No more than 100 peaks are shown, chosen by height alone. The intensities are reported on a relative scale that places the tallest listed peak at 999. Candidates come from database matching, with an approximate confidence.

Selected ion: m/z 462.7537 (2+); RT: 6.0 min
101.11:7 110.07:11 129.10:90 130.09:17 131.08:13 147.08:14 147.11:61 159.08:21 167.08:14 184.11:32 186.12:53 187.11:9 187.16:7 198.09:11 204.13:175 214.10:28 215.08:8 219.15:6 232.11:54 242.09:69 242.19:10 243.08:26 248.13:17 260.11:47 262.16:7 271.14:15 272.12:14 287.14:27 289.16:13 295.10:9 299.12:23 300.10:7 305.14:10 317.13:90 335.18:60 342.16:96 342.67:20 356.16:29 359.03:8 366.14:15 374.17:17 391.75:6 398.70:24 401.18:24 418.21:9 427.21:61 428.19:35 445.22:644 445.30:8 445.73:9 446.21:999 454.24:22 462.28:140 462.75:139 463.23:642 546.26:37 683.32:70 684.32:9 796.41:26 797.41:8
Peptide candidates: {"KLHQENR": "probable"}
Molecular formula: C38H65N15O12
Precursor mass error: -0.9 ppm
Intensity explained: 12%
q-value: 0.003
Species: Akkermansia muciniphila
Precursor neutral mass: 923.493 Da
Residues whose order the peaks leave open: E5-R7
Matched peaks:
- y3, 418.21
- y4, 546.26
- y5, 683.32
- y5^2, 342.16
- y6, 796.41
- y6^2, 398.70
- b2, 242.19
- y3-17, 401.18
- a1, 101.11
- parent-17^2, 454.24
- parent^2, 462.75
- immonium H, 110.07
- y5^2 M+1, 342.67
- y5 M+1, 684.32
- y6 M+1, 797.41

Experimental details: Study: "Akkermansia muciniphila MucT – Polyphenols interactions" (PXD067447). The sample was obtained from Akkermansia muciniphila ATCC BAA-835. Sample conditions: strain: MucT (ATCC BAA-835); material: cells; medium: basal medium; treatment: vehicle control; time: 12 h. Enzyme used for proteolysis: trypsin. Measured on Orbitrap Exploris 480 (HCD).